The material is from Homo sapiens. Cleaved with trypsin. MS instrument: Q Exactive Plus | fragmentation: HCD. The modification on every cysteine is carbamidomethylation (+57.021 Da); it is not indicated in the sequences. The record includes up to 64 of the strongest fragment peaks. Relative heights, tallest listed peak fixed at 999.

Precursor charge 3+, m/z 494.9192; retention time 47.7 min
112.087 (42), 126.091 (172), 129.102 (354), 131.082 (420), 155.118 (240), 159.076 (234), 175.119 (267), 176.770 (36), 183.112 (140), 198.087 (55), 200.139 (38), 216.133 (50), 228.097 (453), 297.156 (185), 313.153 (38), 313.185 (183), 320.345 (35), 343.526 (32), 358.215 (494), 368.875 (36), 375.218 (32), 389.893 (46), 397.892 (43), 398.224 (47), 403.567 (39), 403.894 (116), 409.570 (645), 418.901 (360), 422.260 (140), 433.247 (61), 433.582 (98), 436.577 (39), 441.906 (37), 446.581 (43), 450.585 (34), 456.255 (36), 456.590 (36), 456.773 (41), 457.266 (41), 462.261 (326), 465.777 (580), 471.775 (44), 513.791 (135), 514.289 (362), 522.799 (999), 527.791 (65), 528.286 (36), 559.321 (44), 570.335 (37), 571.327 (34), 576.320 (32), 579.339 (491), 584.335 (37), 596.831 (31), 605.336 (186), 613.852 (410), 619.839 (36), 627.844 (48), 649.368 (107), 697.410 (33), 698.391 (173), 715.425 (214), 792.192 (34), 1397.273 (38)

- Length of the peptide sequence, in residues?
  13 residues.

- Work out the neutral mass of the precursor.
  1481.736 Da, obtained as 3 × (m/z − 1.00728).

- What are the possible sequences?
    SAS(+79.97)LNSKPSSLRR: secure, 99%

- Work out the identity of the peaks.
  522.799 is y9++, 465.777 is y8++, 358.215 is y6++, 579.339 is y10++, 228.097 is b3-H3PO4, 131.082 is a2, 613.852 is y11-H3PO4++, 514.289 is y9-NH3++, 462.261 is parent-H3PO4+++, 175.119 is y1, 159.076 is b2, 715.425 is y6, 313.185 is int. SKP, 698.391 is y6-NH3, 422.260 is y7++, 513.791 is y9-H2O++, 649.368 is y12-H3PO4++, 216.133 is int. SK, 112.087 is imm. R-NH3, 457.266 is y8-NH3++, 456.773 is y8-H2O++, 570.335 is y10-H2O++, 697.410 is y6-H2O